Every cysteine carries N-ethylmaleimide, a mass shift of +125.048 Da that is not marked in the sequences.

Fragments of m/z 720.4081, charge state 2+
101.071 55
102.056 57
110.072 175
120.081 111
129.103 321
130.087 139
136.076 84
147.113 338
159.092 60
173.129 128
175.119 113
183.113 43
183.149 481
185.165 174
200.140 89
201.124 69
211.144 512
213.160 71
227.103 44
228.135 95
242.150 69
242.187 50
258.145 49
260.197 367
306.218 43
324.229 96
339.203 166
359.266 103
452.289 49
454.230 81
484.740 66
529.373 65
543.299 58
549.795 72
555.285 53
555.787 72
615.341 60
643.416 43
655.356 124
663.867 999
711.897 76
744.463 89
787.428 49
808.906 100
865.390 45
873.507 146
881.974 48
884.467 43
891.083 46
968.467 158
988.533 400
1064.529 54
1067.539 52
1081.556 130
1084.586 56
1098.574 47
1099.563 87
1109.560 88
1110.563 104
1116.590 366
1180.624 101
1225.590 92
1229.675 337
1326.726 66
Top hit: LPLQDETNGLVLK, almost certain, 99%
Mods: none
Calculated mass: 1438.8031 Da
Matched intensity: 76%
Bonds covered: 12 of 12
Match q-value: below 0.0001
Protein's organism: Drosophila melanogaster
Precursor neutral mass: 1438.802 Da
Residues whose order the peaks leave open: none
Peak labels:
147.113,y1 +K
260.197,y2 +L
359.266,y3 +V
529.373,y5 +GL
643.416,y6 +N
744.463,y7 +T
873.507,y8 +E
988.533,y9 +D
1116.590,y10 +Q
1229.675,y11 +L
615.341,y11^2
1326.726,y12 +P
663.867,y12^2
211.144,b2 +LP
324.229,b3 +L
452.289,b4 +Q
968.467,b9
1081.556,b10 +L
1180.624,b11 +V
129.103,y1-H2O
130.087,y1-NH3
242.187,y2-H2O
1098.574,y10-H2O
1099.563,y10-NH3
549.795,y10-H2O^2
655.356,y12-NH3^2
306.218,b3-H2O
1064.529,b10-NH3
183.149,a2
711.897,precursor-NH3^2
185.165,internal LV-CO
213.160,internal LV
242.150,internal LQ
339.203,internal PLQ
454.230,internal PLQD
101.071,immonium Q
102.056,immonium E

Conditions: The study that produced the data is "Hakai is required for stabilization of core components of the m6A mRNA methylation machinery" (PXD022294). Biological source: Drosophila melanogaster. The sample: strain: S2R+; material: cells; genotype: control knockdown (lacZ dsRNA). The peptides result from digestion with trypsin. MS2 spectra: HCD, acquired on Q Exactive Plus.